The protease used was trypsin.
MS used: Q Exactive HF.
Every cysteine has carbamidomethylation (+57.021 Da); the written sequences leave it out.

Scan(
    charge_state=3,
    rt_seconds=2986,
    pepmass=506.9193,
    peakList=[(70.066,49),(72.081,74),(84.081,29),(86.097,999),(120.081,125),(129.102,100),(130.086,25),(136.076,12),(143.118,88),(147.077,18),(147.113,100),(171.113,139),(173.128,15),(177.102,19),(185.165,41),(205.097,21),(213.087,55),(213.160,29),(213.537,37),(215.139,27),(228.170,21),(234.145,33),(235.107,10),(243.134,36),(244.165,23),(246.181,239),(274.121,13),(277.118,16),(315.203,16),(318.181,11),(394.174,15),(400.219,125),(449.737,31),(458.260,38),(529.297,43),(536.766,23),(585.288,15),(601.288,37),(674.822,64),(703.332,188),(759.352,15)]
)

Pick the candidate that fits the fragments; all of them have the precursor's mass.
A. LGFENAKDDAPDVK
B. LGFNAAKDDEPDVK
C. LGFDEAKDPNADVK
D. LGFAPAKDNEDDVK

The answer is LGFENAKDDAPDVK, option A.

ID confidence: very strong
Labelled peaks: 147.113 -> y1 | 246.181 -> y2 | 458.260 -> y4 | 529.297 -> y5 | 759.352 -> y7 | 536.766 -> y10^2+ | 601.288 -> y11^2+ | 674.822 -> y12^2+ | 703.332 -> y13^2+ | 171.113 -> b2 | 318.181 -> b3 | 129.102 -> y1-18 | 130.086 -> y1-17 | 228.170 -> y2-18 | 143.118 -> a2 | 177.102 -> int GF-28 | 205.097 -> int GF | 213.087 -> int PD | 277.118 -> int FE | 70.066 -> immonium P | 72.081 -> immonium V | 84.081 -> immonium K-17 | 86.097 -> immonium L/I | 120.081 -> immonium F